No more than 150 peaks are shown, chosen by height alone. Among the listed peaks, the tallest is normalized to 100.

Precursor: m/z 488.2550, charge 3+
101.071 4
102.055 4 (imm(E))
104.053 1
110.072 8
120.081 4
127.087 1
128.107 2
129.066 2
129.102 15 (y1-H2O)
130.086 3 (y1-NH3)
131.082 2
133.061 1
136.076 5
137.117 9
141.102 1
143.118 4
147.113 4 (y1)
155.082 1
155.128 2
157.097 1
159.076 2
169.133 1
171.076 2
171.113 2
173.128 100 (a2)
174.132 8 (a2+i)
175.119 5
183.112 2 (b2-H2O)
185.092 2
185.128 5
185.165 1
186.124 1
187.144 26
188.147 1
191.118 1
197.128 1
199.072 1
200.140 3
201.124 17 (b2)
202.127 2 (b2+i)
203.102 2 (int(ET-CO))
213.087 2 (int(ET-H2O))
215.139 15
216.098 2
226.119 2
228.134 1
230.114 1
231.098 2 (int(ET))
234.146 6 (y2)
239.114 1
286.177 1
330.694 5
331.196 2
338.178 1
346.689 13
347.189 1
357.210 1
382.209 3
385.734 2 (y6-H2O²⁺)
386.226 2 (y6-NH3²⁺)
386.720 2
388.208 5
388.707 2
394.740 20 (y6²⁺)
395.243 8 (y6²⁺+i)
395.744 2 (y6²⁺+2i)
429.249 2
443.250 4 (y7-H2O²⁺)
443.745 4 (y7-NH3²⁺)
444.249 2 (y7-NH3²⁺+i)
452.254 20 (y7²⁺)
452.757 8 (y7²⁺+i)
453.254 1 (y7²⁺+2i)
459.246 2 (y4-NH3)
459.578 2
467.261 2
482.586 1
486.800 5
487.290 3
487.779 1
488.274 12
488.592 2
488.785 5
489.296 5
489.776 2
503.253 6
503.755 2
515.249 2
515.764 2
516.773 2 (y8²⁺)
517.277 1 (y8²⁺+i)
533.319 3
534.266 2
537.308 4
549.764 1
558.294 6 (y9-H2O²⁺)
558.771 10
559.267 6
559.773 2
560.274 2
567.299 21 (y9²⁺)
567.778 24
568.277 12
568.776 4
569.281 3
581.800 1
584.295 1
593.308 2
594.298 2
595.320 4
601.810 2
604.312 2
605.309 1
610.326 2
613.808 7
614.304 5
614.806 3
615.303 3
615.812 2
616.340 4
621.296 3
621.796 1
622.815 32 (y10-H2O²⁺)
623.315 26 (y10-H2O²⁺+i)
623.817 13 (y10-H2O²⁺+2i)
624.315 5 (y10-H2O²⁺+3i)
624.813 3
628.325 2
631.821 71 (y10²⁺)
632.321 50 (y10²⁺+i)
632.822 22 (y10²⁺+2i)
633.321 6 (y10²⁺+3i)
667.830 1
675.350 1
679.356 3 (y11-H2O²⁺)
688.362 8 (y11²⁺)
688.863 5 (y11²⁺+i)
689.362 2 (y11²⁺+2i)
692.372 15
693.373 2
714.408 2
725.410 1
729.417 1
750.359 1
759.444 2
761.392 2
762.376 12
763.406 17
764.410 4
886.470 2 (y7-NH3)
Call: SLETEN[Deamidated]RRLESK
Match confidence: very strong
Modified residues: deamidation on N6 | Backbone bonds with an ion: 8 of 11 | Protein: Keratin, type I cytoskeletal 18 (KRT18, P05783) | Location: 100-111 | Measured neutral mass: 1461.743 Da

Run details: Source species: Homo sapiens. Experimental condition: material: prostate tissue, FFPE radical prostatectomy; extract: whole cell protein extract, FASP digest; method: super-SILAC spike-in, SAX fractionation, Q Exactive. Protease for the digest: trypsin. The fragmentation method was HCD.